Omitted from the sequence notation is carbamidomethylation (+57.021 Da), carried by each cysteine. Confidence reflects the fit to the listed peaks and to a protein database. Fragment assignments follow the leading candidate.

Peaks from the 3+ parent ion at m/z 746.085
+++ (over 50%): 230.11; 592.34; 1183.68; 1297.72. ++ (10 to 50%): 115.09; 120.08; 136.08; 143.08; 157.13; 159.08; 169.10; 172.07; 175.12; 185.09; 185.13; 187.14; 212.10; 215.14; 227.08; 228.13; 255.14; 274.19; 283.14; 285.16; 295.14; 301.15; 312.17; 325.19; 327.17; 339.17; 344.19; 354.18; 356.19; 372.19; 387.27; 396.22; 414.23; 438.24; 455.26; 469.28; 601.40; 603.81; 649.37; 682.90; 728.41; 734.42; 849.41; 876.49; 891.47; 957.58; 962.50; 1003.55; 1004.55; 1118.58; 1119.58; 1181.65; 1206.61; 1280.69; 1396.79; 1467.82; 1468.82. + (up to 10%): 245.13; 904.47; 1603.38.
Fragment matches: 175.12 y1 +R; 274.19 y2 +V; 387.27 y3 +I; 601.40 y5 +TL; 957.58 y7 +NK[GG]; 1183.68 y9 +PE; 592.34 y9(2+); 1297.72 y10 +N; 649.37 y10(2+); 1396.79 y11 +V; 1467.82 y12 +A; 734.42 y12(2+); 876.49 y15(2+) +GNL; 143.08 b2 +AA; 230.11 b3 +S; 301.15 b4 +A; 372.19 b5 +A; 1280.69 y10-NH3; 212.10 b3-H2O; 283.14 b4-H2O; 354.18 b5-H2O; 115.09 a2; 344.19 a5; 157.13 int(AL-CO); 159.08 int(AS); 172.07 int(GN); 185.13 int(AL); 187.14 int(TL-CO); 215.14 int(TL); 228.13 int(NL); 285.16 int(LGN); 356.19 int(ALGN); 1468.82 y12+i
Plausible peptides: {"AASAALGNLAVNPENK[GG]TLIVR": 0.99}
Molecular formula: C96H166N30O31 | Matched intensity: 68% | Protein: Vacuolar protein 8 (A0A0F7STC1) | Residues the ladder does not order: G7-L9, P13-E14, N15-K16, T17-L18

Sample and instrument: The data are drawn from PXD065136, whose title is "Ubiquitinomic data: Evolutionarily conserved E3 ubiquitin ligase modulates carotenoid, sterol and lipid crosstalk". Material from Phaffia rhodozyma was analysed. Proteins were extracted from 12 h cultures in urea buffer, alkylated with iodoacetamide, digested with trypsin and desalted on C18. K-ε-GG peptides were enriched by antibody. Analysis used nanoLC C18 on a Q Exactive HF-X in positive mode, DDA top20 with HCD. Conditions of this sample: strain: CBS 6938; material: cells; time: 12 h culture; extract: K-ε-GG ubiquitin remnant peptide enrichment. The enzyme used for digestion was trypsin. Measured on Q Exactive HF-X (HCD).